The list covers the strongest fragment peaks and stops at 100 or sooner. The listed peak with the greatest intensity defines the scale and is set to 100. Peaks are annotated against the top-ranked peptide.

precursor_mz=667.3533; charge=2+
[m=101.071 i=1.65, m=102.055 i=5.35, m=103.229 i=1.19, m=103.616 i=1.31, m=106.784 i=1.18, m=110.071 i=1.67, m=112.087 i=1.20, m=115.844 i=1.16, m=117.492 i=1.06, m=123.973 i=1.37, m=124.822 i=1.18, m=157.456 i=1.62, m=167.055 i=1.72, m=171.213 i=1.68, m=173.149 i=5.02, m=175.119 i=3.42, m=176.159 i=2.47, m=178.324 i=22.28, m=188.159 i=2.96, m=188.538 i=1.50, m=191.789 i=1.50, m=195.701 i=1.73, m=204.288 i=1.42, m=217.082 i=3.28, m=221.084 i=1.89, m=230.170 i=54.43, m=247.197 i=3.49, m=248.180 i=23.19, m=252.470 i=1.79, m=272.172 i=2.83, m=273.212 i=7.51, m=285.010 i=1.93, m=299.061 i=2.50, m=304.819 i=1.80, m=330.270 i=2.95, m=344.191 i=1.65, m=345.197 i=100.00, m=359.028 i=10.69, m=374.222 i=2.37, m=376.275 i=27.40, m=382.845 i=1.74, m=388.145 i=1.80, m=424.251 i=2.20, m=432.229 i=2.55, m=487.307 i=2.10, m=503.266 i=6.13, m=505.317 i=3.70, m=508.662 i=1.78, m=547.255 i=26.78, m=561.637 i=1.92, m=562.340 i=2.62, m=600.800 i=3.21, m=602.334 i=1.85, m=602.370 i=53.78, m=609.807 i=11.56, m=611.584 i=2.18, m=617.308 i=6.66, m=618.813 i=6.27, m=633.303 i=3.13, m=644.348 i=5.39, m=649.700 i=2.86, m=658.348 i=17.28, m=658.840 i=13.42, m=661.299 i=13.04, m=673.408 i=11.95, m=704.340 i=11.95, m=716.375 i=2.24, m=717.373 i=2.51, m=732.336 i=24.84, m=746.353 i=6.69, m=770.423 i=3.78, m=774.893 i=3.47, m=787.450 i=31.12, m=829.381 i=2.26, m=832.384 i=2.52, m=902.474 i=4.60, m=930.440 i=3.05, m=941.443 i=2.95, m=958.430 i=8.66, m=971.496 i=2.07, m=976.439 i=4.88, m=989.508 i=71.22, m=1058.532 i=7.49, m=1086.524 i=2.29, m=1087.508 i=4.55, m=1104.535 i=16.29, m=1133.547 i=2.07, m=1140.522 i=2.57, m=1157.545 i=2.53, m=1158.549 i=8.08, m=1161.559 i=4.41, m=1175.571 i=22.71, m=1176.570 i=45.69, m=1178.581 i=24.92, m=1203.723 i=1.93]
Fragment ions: 345.197 b1; 989.508 y7; 230.170 whole tag; 602.370 y3; 787.450 y5; 376.275 y1; 547.255 b3; 732.336 b5; 658.348 prec-H2O(2+); 658.840 prec-NH3(2+); 661.299 b4; 673.408 y4; 704.340 a5; 958.430 b7; 102.055 immonium E; 902.474 y6; 770.423 y5-NH3; 505.317 y2; 633.303 a4; 930.440 a7; 432.229 b2; 829.381 b6; 487.307 y2-H2O; 971.496 y7-H2O; 388.145 internal-SDNA
What it could be:
1. (tmt)-N(deam)SDNAPEK(tmt), 99%
Modified residues: a TMT 6/10/11-plex tag on the N-terminus, deamidation on N1 and a TMT 6/10/11-plex tag on K8 | Monoisotopic mass: 1332.6927 Da | Precursor mass error: -0.5 ppm | Intensity explained: 58% | Bonds covered: 7 of 7 | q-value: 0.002 | Source protein: Bridging integrator 1 (Bin1, A0AAQ4VMS1) | Residues the ladder does not order: none

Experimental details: Source organism: Mus musculus. Experimental condition: strain: C57BL/6J; material: quadriceps muscle; extract: TiO2 phosphopeptide enrichment (acetyl-lysine flow-through); sex: female; mixed groups: young, aged, aged + Corylin, pooled reference. Proteolytic enzyme: trypsin. These spectra were measured on Orbitrap Fusion Lumos.